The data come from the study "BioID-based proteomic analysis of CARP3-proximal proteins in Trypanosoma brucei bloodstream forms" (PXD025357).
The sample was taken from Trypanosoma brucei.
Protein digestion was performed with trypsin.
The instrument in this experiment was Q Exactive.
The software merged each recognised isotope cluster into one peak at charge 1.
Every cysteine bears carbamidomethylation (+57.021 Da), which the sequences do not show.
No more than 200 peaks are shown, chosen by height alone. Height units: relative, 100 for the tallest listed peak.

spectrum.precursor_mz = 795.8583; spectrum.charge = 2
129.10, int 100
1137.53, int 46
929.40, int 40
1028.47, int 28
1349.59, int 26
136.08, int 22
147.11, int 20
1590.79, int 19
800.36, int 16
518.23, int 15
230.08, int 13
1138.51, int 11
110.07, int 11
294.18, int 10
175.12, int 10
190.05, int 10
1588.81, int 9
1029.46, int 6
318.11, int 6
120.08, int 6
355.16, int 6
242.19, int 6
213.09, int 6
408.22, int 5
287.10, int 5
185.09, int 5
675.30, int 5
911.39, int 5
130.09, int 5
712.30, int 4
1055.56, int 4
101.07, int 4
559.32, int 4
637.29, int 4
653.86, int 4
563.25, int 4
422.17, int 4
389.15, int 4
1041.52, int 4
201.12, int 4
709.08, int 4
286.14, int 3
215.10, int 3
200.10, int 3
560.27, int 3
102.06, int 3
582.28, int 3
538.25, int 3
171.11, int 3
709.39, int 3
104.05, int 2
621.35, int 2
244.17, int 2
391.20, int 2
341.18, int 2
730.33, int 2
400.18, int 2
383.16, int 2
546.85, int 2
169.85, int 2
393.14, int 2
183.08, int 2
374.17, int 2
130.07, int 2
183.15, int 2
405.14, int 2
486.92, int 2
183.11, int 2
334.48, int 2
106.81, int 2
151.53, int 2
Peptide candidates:
#1 IGDNYVEYNDNFK, probability 0.99
PTMs: none; Elemental formula: C71H99N17O25; Backbone bonds with an ion: 10 of 12; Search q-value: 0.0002; Protein match: Dynein heavy chain, putative (Tb08.28L1.260, Q57YY8); Location: 3696-3708; Taxon: Trypanosoma brucei; Stretches of unproven order: I1-G2, N9-D10
Matched peaks:
  102.06 imm(E)
  120.08 imm(F)
  129.10 y1-H2O
  130.09 y1-NH3
  136.08 imm(Y)
  147.11 y1
  171.11 b2
  286.14 b3
  287.10 internal GDN
  294.18 y2
  383.16 b4-NH3
  391.20 y3-NH3
  393.14 internal DNY
  400.18 b4
  408.22 y3
  563.25 b5
  637.29 y5
  800.36 y6
  911.39 y7-H2O
  929.40 y7
  1028.47 y8